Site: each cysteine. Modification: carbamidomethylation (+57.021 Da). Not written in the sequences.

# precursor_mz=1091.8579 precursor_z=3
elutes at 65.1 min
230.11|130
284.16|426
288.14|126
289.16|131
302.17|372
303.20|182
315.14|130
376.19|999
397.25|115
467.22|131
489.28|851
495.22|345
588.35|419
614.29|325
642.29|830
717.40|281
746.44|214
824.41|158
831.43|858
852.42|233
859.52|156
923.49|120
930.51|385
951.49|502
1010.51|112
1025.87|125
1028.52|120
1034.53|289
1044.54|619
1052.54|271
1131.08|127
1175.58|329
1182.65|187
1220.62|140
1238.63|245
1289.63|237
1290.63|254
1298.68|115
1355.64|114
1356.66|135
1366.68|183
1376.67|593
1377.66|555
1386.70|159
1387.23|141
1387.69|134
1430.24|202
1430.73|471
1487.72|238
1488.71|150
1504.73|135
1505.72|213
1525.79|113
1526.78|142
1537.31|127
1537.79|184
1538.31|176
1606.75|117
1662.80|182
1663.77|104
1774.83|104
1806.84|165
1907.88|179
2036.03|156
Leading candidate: LDEHFPLVTWQTGSGTQSNMNVNEVISNR
P(correct): 99%
Modified residues: none
Mass error: -0.1 ppm
Matched intensity: 63%
Backbone bonds with an ion: 21 of 28
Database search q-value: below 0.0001
Observed mass: 3272.552 Da
Stretches of unproven order: L1-H4, P6-L7, G13-S14, G15-T16, N28-R29
Peak assignments:
ion	m/z
y2	289.16
y3	376.19
y4	489.28
y5	588.35
y6	717.40
y7	831.43
y8	930.51
y9	1044.54
y10	1175.58
y11	1289.63
y12	1376.67
y13	1504.73
y15	1662.80
y17	1806.84
y18	1907.88
b4	495.22
b5	642.29
b7	852.42
b8	951.49
b9	1052.54
b10	1238.63
b11	1366.68
b9-H2O	1034.53
b10-H2O	1220.62
a4	467.22
a5	614.29
int(QT)	230.11
int(TW)	288.14
int(WQ)	315.14
y11 isotope	1290.63

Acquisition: The enzyme used for digestion was trypsin. For these spectra the fragmentation method was HCD.